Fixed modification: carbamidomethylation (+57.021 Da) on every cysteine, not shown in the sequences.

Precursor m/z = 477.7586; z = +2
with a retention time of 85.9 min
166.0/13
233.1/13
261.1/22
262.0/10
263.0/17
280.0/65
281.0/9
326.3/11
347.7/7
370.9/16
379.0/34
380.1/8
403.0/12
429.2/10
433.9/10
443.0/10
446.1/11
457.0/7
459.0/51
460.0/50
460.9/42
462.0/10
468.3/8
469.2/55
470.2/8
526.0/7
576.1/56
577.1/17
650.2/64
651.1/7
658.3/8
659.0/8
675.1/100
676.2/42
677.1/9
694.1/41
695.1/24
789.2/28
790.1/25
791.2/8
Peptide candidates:
* IFPAFVNF (confidence 99%)
PTMs: none
Observed mass: 953.503 Da
Peptide ends: one end was not made by the enzyme
Assignments: y1 at 166.0; a2 at 233.1; b2 at 261.1; y2-NH3 at 263.0; y2 at 280.0; y3 at 379.0; y3+i at 380.1; b4 at 429.2; y4 at 526.0; b5 at 576.1; b5+i at 577.1; b6-NH3 at 658.3; b6 at 675.1; b6+i at 676.2; y6 at 694.1; b7 at 789.2

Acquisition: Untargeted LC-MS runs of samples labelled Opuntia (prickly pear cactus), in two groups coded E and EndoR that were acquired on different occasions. The digestion used trypsin. The peptide ions were fragmented by CID. Low-resolution MS/MS; allow 0.5 m/z on fragment masses.